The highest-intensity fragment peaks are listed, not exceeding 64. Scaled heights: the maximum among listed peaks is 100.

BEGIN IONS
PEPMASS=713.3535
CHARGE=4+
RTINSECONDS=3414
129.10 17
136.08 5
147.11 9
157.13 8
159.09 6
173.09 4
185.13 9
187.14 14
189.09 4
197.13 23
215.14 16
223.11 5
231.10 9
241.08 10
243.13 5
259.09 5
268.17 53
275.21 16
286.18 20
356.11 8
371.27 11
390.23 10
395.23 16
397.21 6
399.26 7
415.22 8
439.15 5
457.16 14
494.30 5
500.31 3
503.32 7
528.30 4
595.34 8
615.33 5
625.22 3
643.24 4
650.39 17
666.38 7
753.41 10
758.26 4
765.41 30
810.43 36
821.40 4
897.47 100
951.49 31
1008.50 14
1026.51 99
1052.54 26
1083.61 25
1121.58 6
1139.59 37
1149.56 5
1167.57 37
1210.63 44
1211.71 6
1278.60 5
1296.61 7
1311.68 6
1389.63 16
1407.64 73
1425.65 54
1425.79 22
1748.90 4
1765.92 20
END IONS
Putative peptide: SYEESVNYLPNQVYIGNHKPEELK - uncertain
Neutral mass: 2849.385 Da
Peak assignments: y1-H2O+ 129.10, immonium Y 136.08, y1+ 147.11, a2+ 223.11, y5+ 615.33, b21+++ 821.40, y15-NH3+ 1748.90, y15+ 1765.92
Another precursor seems to contribute: LTALESGSATVTFK, charge 2, m/z 712.88; its peaks: b2+ 215.14, b3+ 286.18, y3+ 395.23, b4+ 399.26, y4+ 494.30, b5+ 528.30, y5+ 595.34, y6+ 666.38, y7+ 753.41, y8+ 810.43, y9+ 897.47, y10+ 1026.51, y11+ 1139.59, y12+ 1210.63, y13+ 1311.68

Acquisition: Protease used: trypsin. MS/MS acquired on Orbitrap Exploris 480.